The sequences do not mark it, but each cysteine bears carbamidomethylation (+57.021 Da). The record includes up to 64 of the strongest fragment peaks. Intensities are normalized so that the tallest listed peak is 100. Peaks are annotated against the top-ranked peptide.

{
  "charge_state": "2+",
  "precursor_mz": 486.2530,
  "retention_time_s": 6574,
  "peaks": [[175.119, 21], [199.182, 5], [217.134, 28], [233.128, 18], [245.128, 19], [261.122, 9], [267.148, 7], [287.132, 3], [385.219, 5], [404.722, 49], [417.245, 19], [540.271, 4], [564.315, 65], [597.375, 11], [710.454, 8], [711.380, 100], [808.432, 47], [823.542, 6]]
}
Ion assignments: 175.119 y1 +R; 417.245 y3 +LE; 564.315 y4 +F; 711.380 y5 +F; 808.432 y6 +P; 404.722 y6^2; 261.122 b2 +YP; 287.132 y2-NH3; 233.128 a2; 217.134 int. PF-CO; 245.128 int. PF
Hits: {"YPFFLER": 0.99}
Modified residues: none
Molecular formula: C49H66N10O11
Calculated monoisotopic mass: 970.4913 Da
Error: +0.2 ppm
Matched intensity: 89%
Bonds covered: 5 of 6
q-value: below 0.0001
Protein match: ornithine decarboxylase (speC, O66940)
Protein positions: 322-328
Protein's organism: Aquifex aeolicus
Observed mass: 970.491 Da

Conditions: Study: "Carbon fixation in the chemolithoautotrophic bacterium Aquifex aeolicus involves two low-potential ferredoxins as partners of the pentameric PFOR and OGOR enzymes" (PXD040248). Material from Aquifex aeolicus was analysed. Cells lysed, total soluble and membrane proteins solubilised in 5% SDS, trypsin digested on S-Trap micro columns; nano-LC C18 (EASY-spray) on Q Exactive Plus, top-10 data-dependent acquisition, Proteome Discoverer/Sequest search. Experimental condition: strain: VF5; material: cells; medium: SME mineral medium with H2/CO2 and thiosulfate; time: late exponential phase; extract: soluble fraction. Proteins were cut into peptides with trypsin. Fragmentation = HCD.